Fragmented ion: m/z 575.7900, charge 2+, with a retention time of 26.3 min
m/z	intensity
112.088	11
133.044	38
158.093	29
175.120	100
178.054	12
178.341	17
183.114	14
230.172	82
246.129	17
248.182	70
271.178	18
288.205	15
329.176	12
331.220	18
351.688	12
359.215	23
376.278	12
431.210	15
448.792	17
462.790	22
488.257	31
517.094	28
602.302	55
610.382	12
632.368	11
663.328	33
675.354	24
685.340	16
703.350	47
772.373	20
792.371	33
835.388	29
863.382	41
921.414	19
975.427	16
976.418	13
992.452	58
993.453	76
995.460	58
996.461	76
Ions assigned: 112.088 immonium R-NH3, 133.044 immonium C(cam), 158.093 y1-NH3, 175.120 y1, 230.172 cleaved tag, 271.178 y2-NH3, 288.205 y2, 331.220 a1, 359.215 b1, 431.210 y3-NH3, 488.257 b2, 602.302 b3, 663.328 y5, 675.354 a4, 685.340 b4-H2O, 703.350 b4, 792.371 y6, 835.388 a5, 863.382 b5
Ranking: {"[TMT6plex]-EENTC[Carbamidomethyl]LR": "confident"}
Formula: C43[13C]4H80N13[15N]O17S
Precursor mass error: +0.3 ppm
Matched intensity: 53%
Backbone bonds with an ion: 6 of 6
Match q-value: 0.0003

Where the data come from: Organisms in this study: Homo sapiens and Rattus norvegicus. Protease used: trypsin. The mass spectrometer used was Orbitrap Fusion Lumos, with HCD as the fragmentation method.